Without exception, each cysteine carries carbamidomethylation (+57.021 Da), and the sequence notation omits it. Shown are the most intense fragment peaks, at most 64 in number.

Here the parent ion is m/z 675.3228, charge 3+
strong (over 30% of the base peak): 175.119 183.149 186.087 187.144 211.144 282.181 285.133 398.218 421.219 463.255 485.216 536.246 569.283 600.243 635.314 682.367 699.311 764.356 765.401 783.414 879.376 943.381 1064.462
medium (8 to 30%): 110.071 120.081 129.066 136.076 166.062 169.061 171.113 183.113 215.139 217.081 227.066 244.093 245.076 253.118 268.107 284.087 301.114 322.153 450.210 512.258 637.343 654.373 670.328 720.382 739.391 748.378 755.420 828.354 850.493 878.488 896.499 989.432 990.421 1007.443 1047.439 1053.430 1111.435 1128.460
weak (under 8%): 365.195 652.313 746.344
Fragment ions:
* 175.119 = y1+
* 322.153 = y2+
* 485.216 = y3+
* 600.243 = y4+
* 699.311 = y5+
* 828.354 = y6+
* 943.381 = y7+
* 1128.460 = y9+
* 285.133 = b2+
* 398.218 = b3+
* 512.258 = b4+
* 569.283 = b5+
* 682.367 = b6+
* 783.414 = b7+
* 896.499 = b8+
* 421.219 = y3-CH4SO+
* 536.246 = y4-CH4SO+
* 635.314 = y5-CH4SO+
* 764.356 = y6-CH4SO+
* 1007.443 = y8-CH4SO+
* 1053.430 = y8-H2O+
* 1064.462 = y9-CH4SO+
* 1111.435 = y9-NH3+
* 765.401 = b7-H2O+
* 878.488 = b8-H2O+
* 654.373 = a6+
* 755.420 = a7+
* 171.113 = internal GL
* 186.087 = internal GQ
* 187.144 = internal LT-CO
* 215.139 = internal LT
* 217.081 = internal DE-CO
* 227.066 = internal DE-H2O
* 244.093 = internal QD
* 245.076 = internal DE
* 301.114 = internal GQD
* 365.195 = internal HIN
* 110.071 = immonium H
* 120.081 = immonium F
* 136.076 = immonium Y
Rank 1: FHINGLTIGQDEVDYM(ox)R
Match confidence: 99%
Runners-up: none found
Formula: C88H134N24O29S
Share of listed intensity explained: 72%
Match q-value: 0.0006
Measured neutral mass: 2022.947 Da
Order not shown by the fragments: F1-H2, G9-Q10

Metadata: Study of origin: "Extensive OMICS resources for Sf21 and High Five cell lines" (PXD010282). The study's record names Spodoptera frugiperda and Trichoplusia ni. Experimental condition: strain: Sf21; material: cells; extract: tryptic peptides, high pH reversed-phase prefractionated; method: MaxQuant Andromeda peak list, HCD FTMS. The enzyme used for digestion was trypsin. Charge deconvolution was applied to those fragments whose charge was readable.